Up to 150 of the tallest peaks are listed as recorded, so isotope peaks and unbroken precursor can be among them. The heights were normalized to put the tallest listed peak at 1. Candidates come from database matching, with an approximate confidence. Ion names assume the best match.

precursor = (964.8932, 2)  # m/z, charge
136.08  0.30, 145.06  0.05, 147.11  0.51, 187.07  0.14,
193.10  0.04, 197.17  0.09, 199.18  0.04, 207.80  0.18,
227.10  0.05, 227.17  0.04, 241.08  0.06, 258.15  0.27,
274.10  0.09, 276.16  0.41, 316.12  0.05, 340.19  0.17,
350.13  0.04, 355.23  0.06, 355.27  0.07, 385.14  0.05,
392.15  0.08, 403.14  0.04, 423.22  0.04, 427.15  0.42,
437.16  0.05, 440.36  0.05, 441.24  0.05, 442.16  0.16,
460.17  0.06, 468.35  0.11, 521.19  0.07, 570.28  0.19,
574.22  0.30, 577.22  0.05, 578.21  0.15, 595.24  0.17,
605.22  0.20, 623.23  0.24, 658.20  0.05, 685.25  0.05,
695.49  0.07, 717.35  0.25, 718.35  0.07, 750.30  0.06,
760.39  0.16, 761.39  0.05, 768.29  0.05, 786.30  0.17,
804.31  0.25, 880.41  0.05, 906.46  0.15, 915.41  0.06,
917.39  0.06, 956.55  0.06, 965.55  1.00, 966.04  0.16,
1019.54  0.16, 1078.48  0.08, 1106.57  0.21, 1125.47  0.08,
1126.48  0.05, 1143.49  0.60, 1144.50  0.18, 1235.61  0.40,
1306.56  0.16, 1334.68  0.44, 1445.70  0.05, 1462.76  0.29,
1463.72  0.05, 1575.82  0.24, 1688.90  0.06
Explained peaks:
147.11: y1 +K
276.16: y2 +E
427.15: y3 +C[+47.9847]
574.22: y4 +F
804.31: y6 +TE
917.39: y7 +L
1143.49: y9 +PE
1306.56: y10 +Y
145.06: b2 +SG
274.10: b3 +E
403.14: b4 +E
460.17: b5 +G
623.23: b6 +Y
786.30: b7 +Y
1125.47: b10 +PEL
258.15: y2-H2O
685.25: y5-H2O
385.14: b4-H2O
442.16: b5-H2O
605.22: b6-H2O
768.29: b7-H2O
595.24: a6
187.07: int(GE)
227.10: int(PE)
316.12: int(GEE)
340.19: int(PEL)
350.13: int(EGY)
441.24: int(PELT)
570.28: int(PELTE)
717.35: int(PELTEF)
136.08: imm Y
718.35: int(PELTEF) iso1
1126.48: b10 iso1
1144.50: y9 iso1
Interpretation: SGEEGYYPELTEFC[+47.9847]EK - 90%
Calculated mass: 1927.7670 Da
Precursor mass error: +2.5 ppm
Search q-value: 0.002
Protein match: Sperm-associated antigen 1 (SPAG1, Q07617)
Taxon: Homo sapiens
Neutral mass: 1927.772 Da
Residues whose order the peaks leave open: S1-G2, P8-E9, T11-E12

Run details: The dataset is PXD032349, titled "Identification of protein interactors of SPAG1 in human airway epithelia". Species sampled: Homo sapiens. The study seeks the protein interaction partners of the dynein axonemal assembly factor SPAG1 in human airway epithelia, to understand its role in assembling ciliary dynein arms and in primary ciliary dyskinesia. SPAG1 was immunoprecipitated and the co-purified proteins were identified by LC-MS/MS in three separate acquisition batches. The proteins underwent trypsin digestion. Instrument = Q Exactive HF; fragmentation = HCD.